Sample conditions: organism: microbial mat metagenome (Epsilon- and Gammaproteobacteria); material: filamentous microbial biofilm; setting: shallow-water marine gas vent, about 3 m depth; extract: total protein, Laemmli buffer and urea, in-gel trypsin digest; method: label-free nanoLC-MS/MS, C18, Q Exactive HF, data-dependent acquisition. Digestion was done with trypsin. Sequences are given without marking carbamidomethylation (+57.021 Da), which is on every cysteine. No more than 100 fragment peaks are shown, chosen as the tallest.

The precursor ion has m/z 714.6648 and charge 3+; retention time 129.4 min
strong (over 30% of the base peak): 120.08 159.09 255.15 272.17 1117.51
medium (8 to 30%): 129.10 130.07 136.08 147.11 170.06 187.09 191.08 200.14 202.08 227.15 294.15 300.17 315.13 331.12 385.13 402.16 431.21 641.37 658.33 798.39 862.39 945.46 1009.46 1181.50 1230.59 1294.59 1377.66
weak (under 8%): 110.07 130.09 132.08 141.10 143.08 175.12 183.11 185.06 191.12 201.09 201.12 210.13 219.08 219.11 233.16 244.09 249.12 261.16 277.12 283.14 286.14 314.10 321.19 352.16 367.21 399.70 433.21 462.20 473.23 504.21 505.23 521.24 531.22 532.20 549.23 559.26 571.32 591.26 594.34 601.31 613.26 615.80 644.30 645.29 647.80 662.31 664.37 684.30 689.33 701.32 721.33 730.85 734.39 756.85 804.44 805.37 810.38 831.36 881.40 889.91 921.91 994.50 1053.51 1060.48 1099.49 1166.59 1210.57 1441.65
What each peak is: 272.17 = a2, 120.08 = imm. F, 159.09 = imm. W, 1117.51 = y11-CH4SO, 1181.50 = y11, 331.12 = int SNE, 1230.59 = y12-CH4SO, 798.39 = y8-CH4SO, 402.16 = int SNEA, 862.39 = y8, 294.15 = y2, 658.33 = y6, 945.46 = y9-CH4SO, 300.17 = b2, 1294.59 = y12, 129.10 = y1-H2O, 431.21 = y3, 1377.66 = y13-CH4SO, 147.11 = y1, 315.13 = int NEA, 1009.46 = y9, 684.30 = b6-NH3, 647.80 = y12++, 367.21 = y3-CH4SO, 286.14 = int LGD, 721.33 = y13++, 831.36 = b7-NH3, 110.07 = imm. H, 615.80 = y12-CH4SO++, 1060.48 = y10-CH4SO, 921.91 = y17++, 594.34 = y6-CH4SO, 613.26 = b5-NH3, 805.37 = y7, 601.31 = y5, 756.85 = y14++, 889.91 = y17-CH4SO++, 130.09 = y1-NH3, 1441.65 = y13, 559.26 = y11-CH4SO++, 505.23 = y9++, 462.20 = int NEAF, 689.33 = y13-CH4SO++, 591.26 = y11++, 277.12 = y2-NH3, 433.21 = int FLGD, 473.23 = y9-CH4SO++, 701.32 = b6
Suggested sequence: WISNEAFLGDFGM[Oxidation]GGLHM[Oxidation]K
Est. probability: 99%
Share of listed intensity explained: 60%
Backbone bonds with an ion: 13 of 18
Residues whose order the peaks leave open: W1-I2, S3-E5, G9-D10, G15-L16